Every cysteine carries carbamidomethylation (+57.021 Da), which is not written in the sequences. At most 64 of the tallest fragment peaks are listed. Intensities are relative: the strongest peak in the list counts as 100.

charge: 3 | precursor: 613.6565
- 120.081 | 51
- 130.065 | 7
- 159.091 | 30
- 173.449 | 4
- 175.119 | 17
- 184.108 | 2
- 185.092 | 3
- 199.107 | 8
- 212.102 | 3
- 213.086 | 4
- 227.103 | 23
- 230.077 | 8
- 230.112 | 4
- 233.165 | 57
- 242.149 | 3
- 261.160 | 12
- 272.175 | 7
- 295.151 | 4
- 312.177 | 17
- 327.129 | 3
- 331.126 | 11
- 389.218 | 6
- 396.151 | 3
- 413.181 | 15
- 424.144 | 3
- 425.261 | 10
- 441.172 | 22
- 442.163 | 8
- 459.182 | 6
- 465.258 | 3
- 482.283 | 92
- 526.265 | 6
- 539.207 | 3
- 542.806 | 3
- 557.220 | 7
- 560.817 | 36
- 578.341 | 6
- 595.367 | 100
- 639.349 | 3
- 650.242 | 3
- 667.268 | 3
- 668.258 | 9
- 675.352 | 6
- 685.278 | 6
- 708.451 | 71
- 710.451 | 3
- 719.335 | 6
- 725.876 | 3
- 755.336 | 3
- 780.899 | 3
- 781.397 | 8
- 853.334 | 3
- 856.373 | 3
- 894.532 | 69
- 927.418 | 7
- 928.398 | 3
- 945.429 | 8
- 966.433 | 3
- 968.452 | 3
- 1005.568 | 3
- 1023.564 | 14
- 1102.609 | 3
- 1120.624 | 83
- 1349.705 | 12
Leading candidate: FLQTGGDPEWLLGLHR
Confidence: high
Elemental formula: C85H127N23O23
Theoretical neutral mass: 1837.9475 Da
Cleavages seen: 12 of 15
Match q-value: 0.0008
Source protein: Sestrin-2 (SESN2, P58004)
Precursor neutral mass: 1837.948 Da
Stretches of unproven order: F1-L2, G5-D7
What each peak is:
m/z 595.37: y5
m/z 482.28: y4
m/z 1120.62: y9
m/z 708.45: y6
m/z 894.53: y7
m/z 233.17: a2
m/z 120.08: imm F
m/z 560.82: y9++
m/z 159.09: imm W
m/z 227.10: internal PE
m/z 175.12: y1
m/z 312.18: y2
m/z 413.18: internal PEW
m/z 1023.56: y8
m/z 1349.71: y12
m/z 261.16: b2
m/z 331.13: internal TGGD
m/z 425.26: y3
m/z 781.40: y14-NH3++
m/z 230.08: internal GGD
m/z 199.11: internal PE-CO
m/z 945.43: b9
m/z 927.42: b9-H2O
m/z 526.27: internal PEWL
m/z 675.35: y12++
m/z 578.34: y5-NH3
m/z 719.34: b7
m/z 389.22: b3
m/z 213.09: internal DP
m/z 295.15: y2-NH3
m/z 230.11: internal QT
m/z 725.88: y13++
m/z 639.35: internal PEWLL
m/z 928.40: b9-NH3
m/z 327.13: internal GGDP
m/z 780.90: y14-H2O++
m/z 212.10: internal QT-H2O
m/z 242.15: internal LQ
m/z 465.26: y4-NH3
m/z 185.09: internal DP-CO
m/z 1005.57: y8-H2O
m/z 1102.61: y9-H2O

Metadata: The sample under study is from Homo sapiens. Sample details: strain: HepG2; material: cell lysate; extract: anti-Flag pull-down; time: 24 h after adenovirus. Proteolysis was carried out with trypsin. Fragmentation by HCD; spectra measured on Orbitrap Fusion.